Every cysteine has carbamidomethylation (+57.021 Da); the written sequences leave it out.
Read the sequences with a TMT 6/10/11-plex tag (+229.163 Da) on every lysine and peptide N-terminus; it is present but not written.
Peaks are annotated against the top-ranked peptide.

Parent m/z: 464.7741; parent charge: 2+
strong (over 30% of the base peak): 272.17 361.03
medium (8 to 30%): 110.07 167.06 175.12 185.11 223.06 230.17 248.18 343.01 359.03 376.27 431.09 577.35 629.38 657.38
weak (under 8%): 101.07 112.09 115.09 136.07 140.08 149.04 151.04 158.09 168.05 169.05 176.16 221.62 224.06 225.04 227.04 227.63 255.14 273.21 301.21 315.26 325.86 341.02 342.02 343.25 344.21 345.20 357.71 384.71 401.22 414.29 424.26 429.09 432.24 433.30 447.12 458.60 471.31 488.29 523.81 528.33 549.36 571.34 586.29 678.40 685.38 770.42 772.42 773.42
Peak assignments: 175.12 is y1 +R | 272.17 is y2 +P | 586.29 is y6 | 343.25 is b1 +L | 414.29 is b2 +A | 471.31 is b3 +G | 528.33 is b4 +G | 657.38 is b5 +E | 158.09 is y1-NH3 | 255.14 is y2-NH3 | 315.26 is a1 | 629.38 is a5 | 112.09 is Imm-R-NH3 | 230.17 is tag ion
Candidate sequences:
1. LAGGEPR [confident]
Molecular formula: C37[13C]4H70N11[15N]O12
Monoisotopic mass: 927.5341 Da
Intensity explained: 30%
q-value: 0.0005
Measured neutral mass: 927.534 Da
Residues the ladder does not order: none

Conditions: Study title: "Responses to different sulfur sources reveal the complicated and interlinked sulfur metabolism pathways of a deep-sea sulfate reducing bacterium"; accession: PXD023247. The sample under study is from Oceanidesulfovibrio marinus. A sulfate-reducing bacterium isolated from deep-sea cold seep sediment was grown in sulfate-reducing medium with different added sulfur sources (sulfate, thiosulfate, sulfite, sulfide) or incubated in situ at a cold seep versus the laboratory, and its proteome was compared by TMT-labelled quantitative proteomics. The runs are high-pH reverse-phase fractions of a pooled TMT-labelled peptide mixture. Recorded for this sample: run type: fraction series; strain: CS1; material: cells. Protein digestion was performed with trypsin. Instrument and fragmentation method: Q Exactive Plus, HCD.